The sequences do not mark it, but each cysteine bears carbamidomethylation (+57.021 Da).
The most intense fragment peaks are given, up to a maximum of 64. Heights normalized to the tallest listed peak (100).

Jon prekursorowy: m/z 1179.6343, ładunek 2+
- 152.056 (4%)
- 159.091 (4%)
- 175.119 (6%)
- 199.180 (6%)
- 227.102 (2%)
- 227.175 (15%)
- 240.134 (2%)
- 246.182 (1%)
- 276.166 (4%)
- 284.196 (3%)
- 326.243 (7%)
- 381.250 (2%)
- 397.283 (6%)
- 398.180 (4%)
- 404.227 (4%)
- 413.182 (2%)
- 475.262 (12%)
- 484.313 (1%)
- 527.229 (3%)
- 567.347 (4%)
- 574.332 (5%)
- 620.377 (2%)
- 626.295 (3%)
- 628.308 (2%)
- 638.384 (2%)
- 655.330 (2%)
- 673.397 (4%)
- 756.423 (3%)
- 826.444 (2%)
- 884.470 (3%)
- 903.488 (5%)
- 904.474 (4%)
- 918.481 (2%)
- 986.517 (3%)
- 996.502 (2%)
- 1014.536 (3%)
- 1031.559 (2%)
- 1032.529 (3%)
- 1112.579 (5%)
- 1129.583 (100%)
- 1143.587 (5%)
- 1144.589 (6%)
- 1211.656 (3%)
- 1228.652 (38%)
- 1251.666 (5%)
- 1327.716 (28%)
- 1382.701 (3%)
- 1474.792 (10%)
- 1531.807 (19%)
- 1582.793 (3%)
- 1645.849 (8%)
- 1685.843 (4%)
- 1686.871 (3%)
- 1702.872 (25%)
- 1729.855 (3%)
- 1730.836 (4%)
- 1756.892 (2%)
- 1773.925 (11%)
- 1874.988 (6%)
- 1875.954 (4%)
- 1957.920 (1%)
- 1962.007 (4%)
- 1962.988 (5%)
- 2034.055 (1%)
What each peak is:
175.12,y1
276.17,y2
404.23,y3
475.26,y4
574.33,y5
673.40,y6
903.49,y8
1032.53,y9
1129.58,y10
1228.65,y11
1327.72,y12
1474.79,y13
1531.81,y14
1645.85,y15
1702.87,y16
1773.93,y17
1962.01,y19
227.18,b2
326.24,b3
397.28,b4
484.31,b5
1031.56,b11
1756.89,y17-NH3
567.35,b6-H2O
638.38,b7-H2O
1014.54,b11-NH3
199.18,a2
227.10,internal PE
284.20,internal LVA
655.33,internal PETEVV
Candidate: LLVASTAGNGFVVPETEVVAQTR
Confidence: 0.99
Mods: none; Molecular formula: C104H172N28O34; Calculated monoisotopic mass: 2357.2591 Da; Precursor error: -2.1 ppm; Intensity explained: 76%; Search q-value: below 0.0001; Protein match: DNA topoisomerase 4 subunit A (parC, Q5LVH5); Taxon: Ruegeria pomeroyi; Order taken from the database: T16-E17

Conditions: Species in the dataset: Alteromonas macleodii and Ruegeria pomeroyi DSS-3. Conditions of this sample: strain: DSS-3; material: cells; medium: glucose + acetate. Protease used: trypsin. Instrument used: Orbitrap Fusion.